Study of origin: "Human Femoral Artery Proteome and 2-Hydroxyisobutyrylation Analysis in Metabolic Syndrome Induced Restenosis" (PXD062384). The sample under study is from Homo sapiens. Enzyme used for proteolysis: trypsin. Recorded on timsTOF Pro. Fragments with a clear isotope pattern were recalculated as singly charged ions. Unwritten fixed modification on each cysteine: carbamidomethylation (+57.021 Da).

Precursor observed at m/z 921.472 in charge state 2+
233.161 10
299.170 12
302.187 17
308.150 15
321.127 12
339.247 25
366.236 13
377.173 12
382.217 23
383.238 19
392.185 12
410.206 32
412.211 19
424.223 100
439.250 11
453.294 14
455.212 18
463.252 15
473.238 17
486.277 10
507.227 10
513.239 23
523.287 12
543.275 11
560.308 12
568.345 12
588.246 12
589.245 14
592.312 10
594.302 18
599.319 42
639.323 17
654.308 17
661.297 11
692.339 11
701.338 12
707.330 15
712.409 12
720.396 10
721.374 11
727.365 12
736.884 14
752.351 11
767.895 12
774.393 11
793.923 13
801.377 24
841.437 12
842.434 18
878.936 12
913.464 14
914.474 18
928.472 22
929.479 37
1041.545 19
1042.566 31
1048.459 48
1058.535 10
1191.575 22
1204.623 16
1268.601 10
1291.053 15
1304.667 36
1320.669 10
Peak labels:
ion	m/z
a2	233.16
y3	383.24
FYV internal	410.21
y7-H2O++	412.21
b3	424.22
b4	523.29
y10-NH3++	594.30
y5	599.32
y12-NH3++	701.34
y6	712.41
b6	801.38
y7	841.44
b7	914.47
y8	928.47
y9	1041.55
y10	1204.62
Match: IFYVN[+0.9840]YLSELSEHVK, probability 0.98
Theoretical neutral mass: 1840.9247 Da
Matched intensity: 34%
Bond coverage: 9 of 14
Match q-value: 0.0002
Protein match: Rho GTPase-activating protein 1 (ARHGAP1, Q07960)
Residues: 186-200
Residues the ladder does not order: I1-Y3, S11-E12, H13-K15